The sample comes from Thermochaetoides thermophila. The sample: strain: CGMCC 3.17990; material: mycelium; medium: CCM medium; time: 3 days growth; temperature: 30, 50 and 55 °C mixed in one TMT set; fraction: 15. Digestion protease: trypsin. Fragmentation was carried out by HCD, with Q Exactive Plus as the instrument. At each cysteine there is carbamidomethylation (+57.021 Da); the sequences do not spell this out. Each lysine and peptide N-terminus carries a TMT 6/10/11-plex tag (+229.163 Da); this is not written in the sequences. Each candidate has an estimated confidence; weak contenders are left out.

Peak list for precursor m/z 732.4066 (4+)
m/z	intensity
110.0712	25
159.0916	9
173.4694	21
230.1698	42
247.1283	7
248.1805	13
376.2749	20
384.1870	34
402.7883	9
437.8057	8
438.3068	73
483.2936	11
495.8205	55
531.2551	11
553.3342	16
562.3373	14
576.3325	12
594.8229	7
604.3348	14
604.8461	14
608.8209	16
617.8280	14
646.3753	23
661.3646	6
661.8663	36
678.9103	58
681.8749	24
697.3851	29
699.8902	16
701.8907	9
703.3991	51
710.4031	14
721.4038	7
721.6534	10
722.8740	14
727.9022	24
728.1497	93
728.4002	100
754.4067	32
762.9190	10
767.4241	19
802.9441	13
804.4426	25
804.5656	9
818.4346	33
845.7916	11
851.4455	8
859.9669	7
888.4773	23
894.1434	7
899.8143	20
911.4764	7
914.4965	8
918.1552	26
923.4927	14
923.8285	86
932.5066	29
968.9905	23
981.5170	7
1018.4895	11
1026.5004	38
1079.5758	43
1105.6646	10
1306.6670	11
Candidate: YKGGTWGNANQWDDAAKK
Estimated confidence: confident, 99%
Mods: only the fixed ones | Calculated mass: 2925.5909 Da | Share of listed intensity explained: 55% | Cleavages seen: 12 of 17 | Protein match: N-acetylmuramoyl-L-alanine amidase (CTHT_0004320, G0RZV3) | Position in protein: 152-169 | Protein's organism: Chaetomium thermophilum | Stretches of unproven order: Y1-T5, A16-K17
Fragment annotation: 376.2749: y1, 804.5656: y3, 402.7883: y3++, 438.3068: y4++, 495.8205: y5++, 1105.6646: y6, 553.3342: y6++, 646.3753: y7++, 710.4031: y8++, 767.4241: y9++, 802.9441: y10++, 859.9669: y11++, 888.4773: y12++, 981.5170: y13++, 483.2936: b5++, 576.3325: b6++, 604.8461: b7++, 661.8663: b8++, 697.3851: b9++, 754.4067: b10++, 818.4346: b11++, 911.4764: b12++, 968.9905: b13++, 1026.5004: b14++, 701.8907: y8-NH3++, 851.4455: y11-NH3++, 727.9022: precursor-H2O++++, 728.1497: precursor-NH3++++, 159.0916: immonium W, 230.1698: cleaved tag, 728.4002: precursor-NH3++++ isotope